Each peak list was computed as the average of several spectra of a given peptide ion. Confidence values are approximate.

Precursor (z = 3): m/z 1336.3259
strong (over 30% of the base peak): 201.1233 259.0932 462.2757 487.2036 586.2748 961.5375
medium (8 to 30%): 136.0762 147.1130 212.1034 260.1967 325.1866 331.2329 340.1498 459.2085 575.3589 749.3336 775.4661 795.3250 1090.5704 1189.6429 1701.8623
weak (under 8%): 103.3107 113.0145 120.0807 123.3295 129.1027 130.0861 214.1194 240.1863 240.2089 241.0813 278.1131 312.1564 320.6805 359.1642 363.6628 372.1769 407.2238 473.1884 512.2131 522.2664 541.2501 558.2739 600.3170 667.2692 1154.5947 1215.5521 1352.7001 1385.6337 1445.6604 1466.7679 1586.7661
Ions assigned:
120.0807	imm. F
129.1027	y1-H2O
130.0861	y1-NH3
136.0762	imm. Y
147.1130	y1
201.1233	a2
212.1034	int(PN)
214.1194	int(NV)
241.0813	int(EE-H2O)
259.0932	int(EE)
260.1967	y2
278.1131	int(NY)
325.1866	int(PNI)
331.2329	y3
340.1498	b3-H2O
372.1769	int(IEE)
459.2085	a4
462.2757	y4
487.2036	b4
512.2131	int(SFNY)
558.2739	a5
575.3589	y5
586.2748	b5
749.3336	b6
775.4661	y7
961.5375	y9
1090.5704	y10
1189.6429	y11
1352.7001	y12
1466.7679	y13
Putative peptide: DIEEVYLN(deam)GDLEHGAPNILNVSFNYVEGESLIMALK 0.55; alternatively DIEEVYLNGDLEHGAPNILN(deam)VSFNYVEGESLIMALK 0.15; alternatively DIEEVYLNGDLEHGAPN(deam)ILNVSFNYVEGESLIMALK 0.10; alternatively DIEEVYLNGDLEHGAPNILNVSFN(deam)YVEGESLIMALK 0.05
Positional isomers that this scan does not fully resolve.
Source protein: Cysteine desulfurase IscS (iscS, P0A6B7); Organism: Escherichia coli

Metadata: In terms of species, the sample is from Escherichia coli. Note that fragmentation was by HCD.